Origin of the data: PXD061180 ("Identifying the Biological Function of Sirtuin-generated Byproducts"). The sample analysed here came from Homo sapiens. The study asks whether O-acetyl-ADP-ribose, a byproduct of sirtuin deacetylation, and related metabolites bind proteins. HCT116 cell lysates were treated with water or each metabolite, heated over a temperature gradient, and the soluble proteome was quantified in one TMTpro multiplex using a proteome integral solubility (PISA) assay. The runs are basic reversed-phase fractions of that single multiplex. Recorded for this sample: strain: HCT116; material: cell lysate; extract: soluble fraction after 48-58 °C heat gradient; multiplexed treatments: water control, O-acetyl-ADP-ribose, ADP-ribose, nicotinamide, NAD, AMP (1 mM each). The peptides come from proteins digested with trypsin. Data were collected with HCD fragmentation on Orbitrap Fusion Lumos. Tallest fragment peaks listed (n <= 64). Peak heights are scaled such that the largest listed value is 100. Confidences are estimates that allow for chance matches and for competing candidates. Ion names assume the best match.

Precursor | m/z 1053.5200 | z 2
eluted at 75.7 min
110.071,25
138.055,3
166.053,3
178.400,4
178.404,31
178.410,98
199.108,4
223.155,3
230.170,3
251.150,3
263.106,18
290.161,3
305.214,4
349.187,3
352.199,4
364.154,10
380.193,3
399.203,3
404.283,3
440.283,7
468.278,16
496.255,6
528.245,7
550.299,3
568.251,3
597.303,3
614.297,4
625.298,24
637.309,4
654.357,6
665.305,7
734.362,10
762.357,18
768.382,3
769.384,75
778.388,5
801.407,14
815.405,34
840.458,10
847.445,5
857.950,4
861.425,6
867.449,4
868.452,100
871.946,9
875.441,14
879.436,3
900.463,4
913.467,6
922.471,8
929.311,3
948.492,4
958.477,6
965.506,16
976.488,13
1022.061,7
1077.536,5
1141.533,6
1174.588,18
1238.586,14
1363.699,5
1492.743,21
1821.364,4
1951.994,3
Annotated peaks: 110.071 immonium H | 166.053 y1 | 199.108 y2-64 | 223.155 int(HI-28) | 251.150 int(HI) | 263.106 y2 | 305.214 tag ion | 349.187 int(PPPG) | 352.199 int(HIT) | 364.154 y3 | 380.193 int(EHI) | 399.203 int(PPGF) | 440.283 a1 | 468.278 b1 | 496.255 int(PPPGF) | 528.245 int(PPGFE) | 550.299 y5-64 | 568.251 int(PGFEH) | 614.297 y5 | 625.298 int(PPPGFE) | 654.357 b2 | 665.305 int(PPGFEH) | 769.384 b3 | 815.405 b11(2+) | 840.458 a4 | 868.452 b4 | 871.946 b12(2+) | 913.467 b13-18(2+) | 922.471 b13(2+) | 965.506 b5 | 1077.536 y10-64 | 1141.533 y10 | 1174.588 y11-64 | 1238.586 y11 | 1363.699 b9 | 1492.743 b10
Best hit: [TMTpro]-YWDVPPPGFEHITPM[Oxidation] (very likely); else [TMTpro]-YWDVPPPGFEHITP[Oxidation]M (long shot)
Same sequence; the site is what is uncertain.
Modifications: a TMTpro tag on the N-terminus and oxidation on M15
Share of listed intensity explained: 64%
Bond coverage: 11 of 14
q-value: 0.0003
From protein: Splicing factor U2AF 65 kDa subunit (U2AF2, P26368)
Protein's organism: Homo sapiens
Peptide ends: one end was not made by the enzyme
Residues whose order the peaks leave open: P6-F9